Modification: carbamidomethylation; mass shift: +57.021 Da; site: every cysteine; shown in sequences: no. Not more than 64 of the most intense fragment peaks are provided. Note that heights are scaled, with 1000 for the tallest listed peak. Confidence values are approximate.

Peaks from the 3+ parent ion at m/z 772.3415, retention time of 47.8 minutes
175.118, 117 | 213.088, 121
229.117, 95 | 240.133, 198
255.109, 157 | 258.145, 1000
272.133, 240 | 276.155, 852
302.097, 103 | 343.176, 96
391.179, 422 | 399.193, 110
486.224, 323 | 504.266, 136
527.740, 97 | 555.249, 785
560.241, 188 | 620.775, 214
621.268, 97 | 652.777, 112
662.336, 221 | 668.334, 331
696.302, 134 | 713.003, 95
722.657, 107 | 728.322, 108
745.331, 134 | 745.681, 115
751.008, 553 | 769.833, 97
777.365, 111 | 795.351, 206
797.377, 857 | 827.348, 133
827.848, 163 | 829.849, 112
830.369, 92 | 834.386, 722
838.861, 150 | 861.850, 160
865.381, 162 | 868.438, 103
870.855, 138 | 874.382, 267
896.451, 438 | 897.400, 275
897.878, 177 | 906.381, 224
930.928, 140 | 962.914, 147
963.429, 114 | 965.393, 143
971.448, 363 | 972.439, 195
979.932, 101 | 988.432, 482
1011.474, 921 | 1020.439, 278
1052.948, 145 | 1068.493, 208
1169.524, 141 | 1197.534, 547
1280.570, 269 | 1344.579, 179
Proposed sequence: DRAPDLEVDGEM[+15.9949]HGDSALDEK
Match probability: 99%
PTMs: oxidation on M12
Elemental formula: C93H147N27O40S
Precursor mass error: +0.3 ppm
Cleavages seen: 17 of 20
Protein: Fused malic enzyme oxidoreductase phosphotransacetylase (maeB1, Q1LIV8)
Protein's organism: Cupriavidus metallidurans
Precursor neutral mass: 2314.003 Da
Order not shown by the fragments: D1-R2, P4-D5, E20-K21
Assignments: internal PD at 213.09; internal DL at 229.12; b2-17 at 255.11; y2-18 at 258.15; b2 at 272.13; y2 at 276.16; internal DGE at 302.10; b3 at 343.18; y3 at 391.18; b7(2+) at 399.19; y9(2+) at 486.22; y4 at 504.27; b5 at 555.25; y12-64(2+) at 620.78; y12(2+) at 652.78; y6 at 662.34; b6 at 668.33; precursor-64(3+) at 751.01; b14(2+) at 769.83; y7 at 777.37; b7 at 797.38; b15(2+) at 827.35; b15(2+) 13C at 827.85; y8 at 834.39; b16-18(2+) at 861.85; b16(2+) at 870.86; b8 at 896.45; b17-17(2+) at 897.88; b17(2+) at 906.38; b18(2+) at 962.91; y9 at 971.45; b9 at 1011.47; b19(2+) at 1020.44; b10 at 1068.49; b11 at 1197.53; b12-64 at 1280.57; b12 at 1344.58

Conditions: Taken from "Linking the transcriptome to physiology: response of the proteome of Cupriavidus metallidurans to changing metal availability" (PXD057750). The biological material was derived from Cupriavidus metallidurans CH34. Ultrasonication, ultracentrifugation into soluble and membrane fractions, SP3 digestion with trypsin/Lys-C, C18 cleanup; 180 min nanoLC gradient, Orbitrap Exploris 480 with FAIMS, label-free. The sample: medium: Tris-buffered mineral salt medium with sodium gluconate. Peptides were generated by digestion with trypsin. Instrument used: Orbitrap Exploris 480. Fragmentation used: HCD.